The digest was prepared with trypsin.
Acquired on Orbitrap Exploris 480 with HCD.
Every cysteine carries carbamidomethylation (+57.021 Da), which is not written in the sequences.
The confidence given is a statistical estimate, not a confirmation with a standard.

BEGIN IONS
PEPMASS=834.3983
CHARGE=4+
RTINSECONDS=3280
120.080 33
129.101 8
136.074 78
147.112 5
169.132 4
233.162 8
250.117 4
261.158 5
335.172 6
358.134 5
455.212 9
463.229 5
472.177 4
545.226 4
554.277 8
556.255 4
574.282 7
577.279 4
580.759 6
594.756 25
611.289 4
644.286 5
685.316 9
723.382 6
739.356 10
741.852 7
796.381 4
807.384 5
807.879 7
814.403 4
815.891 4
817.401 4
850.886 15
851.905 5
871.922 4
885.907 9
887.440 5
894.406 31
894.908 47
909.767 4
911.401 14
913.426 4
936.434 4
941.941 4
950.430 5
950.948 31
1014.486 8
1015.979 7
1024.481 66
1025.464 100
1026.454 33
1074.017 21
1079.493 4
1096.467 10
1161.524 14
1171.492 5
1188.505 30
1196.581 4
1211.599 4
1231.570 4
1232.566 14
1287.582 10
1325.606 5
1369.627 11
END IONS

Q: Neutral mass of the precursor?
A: Subtract 1.00728 from the m/z and multiply the result by 4: 3333.564 Da.

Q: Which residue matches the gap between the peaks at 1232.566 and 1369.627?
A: A gap of 137.061 fits histidine (H), residue mass 137.059.

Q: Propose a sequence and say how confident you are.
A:
- VPEEVGGAGDNYVFLSSMIHAHADDLFQGMK (confidence 0.90)

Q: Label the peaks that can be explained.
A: 120.080 is immonium F; 129.101 is y1-H2O; 136.074 is immonium Y; 147.112 is y1; 169.132 is a2; 233.162 is internal-FL-CO; 261.158 is internal-FL; 335.172 is y3; 358.134 is internal-AGDN; 455.212 is b4; 463.229 is y4; 554.277 is b5; 611.289 is b6; 685.316 is y12^2; 723.382 is y6; 739.356 is b8; 741.852 is y13^2; 796.381 is b9; 807.384 is y14^2; 807.879 is y14^2 M+1; 850.886 is y15^2; 885.907 is y16-NH3^2; 894.406 is y16^2; 894.908 is y16^2 M+1; 911.401 is b10; 941.941 is y17-H2O^2; 950.948 is y17^2; 1015.979 is y18-NH3^2; 1024.481 is y9; 1025.464 is b11; 1074.017 is y19^2; 1161.524 is y10; 1171.492 is b12-NH3; 1188.505 is b12; 1232.566 is y11; 1287.582 is b13; 1325.606 is y24-NH3^2; 1369.627 is y12

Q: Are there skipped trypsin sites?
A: No.

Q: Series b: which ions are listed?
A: b4, b5, b6, b8, b9, b10, b11, b12 and b13.

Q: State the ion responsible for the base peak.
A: What appears at m/z 1025.464 is b11, namely the first 11 residues (VPEEVGGAGDN), charge 1+.

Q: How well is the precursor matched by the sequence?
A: The expected m/z is 834.3931, making the error +6.2 ppm.